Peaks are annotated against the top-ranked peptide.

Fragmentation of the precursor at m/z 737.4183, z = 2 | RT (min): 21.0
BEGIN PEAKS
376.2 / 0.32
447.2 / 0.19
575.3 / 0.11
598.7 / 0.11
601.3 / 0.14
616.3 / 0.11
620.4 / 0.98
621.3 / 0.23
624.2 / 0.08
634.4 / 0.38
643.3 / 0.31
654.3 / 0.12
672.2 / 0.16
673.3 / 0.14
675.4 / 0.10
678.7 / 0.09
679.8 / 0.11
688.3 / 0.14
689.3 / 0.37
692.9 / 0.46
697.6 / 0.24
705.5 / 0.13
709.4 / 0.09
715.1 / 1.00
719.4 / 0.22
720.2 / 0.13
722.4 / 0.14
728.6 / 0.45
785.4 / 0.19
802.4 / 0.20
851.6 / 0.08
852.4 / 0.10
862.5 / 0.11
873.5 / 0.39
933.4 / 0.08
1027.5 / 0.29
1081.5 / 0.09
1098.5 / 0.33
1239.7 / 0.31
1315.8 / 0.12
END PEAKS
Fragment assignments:
y(1) +K(+229.16): 376.2
y(2) +A: 447.2
y(3) +Q: 575.3
y(4) +N: 689.3
y(5) +L: 802.4
y(6) +A: 873.5
y(9)²⁺ +MQV: 616.3
b(5): 601.3
b(6) +A: 672.2
b(7) +L: 785.4
b(9) +NQ: 1027.5
b(10) +A: 1098.5
b(6)-H2O: 654.3
b(10)-NH3: 1081.5
precursor-H2O²⁺: 728.6
Putative IDs: {"EIMQVALNQAK(+229.16)": "confident, 99%"}
Mods: a TMT 6/10/11-plex tag on K11
Formula: C61[13C]4H113N16[15N]O19S
Calculated mass: 1472.8224 Da
Matched intensity: 37%
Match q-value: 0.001

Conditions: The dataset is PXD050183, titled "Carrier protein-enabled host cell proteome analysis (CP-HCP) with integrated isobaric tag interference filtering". Species: Escherichia coli. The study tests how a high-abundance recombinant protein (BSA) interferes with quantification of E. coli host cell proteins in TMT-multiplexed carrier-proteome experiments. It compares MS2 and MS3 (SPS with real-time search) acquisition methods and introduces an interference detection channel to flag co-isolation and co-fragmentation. The sample: strain: DH5-alpha; material: cell lysate digest; medium: LB broth. The peptides come from proteins digested with trypsin. Tandem mass spectra were obtained on Orbitrap Fusion by means of CID fragmentation. Low-resolution MS/MS; allow 0.5 m/z on fragment masses.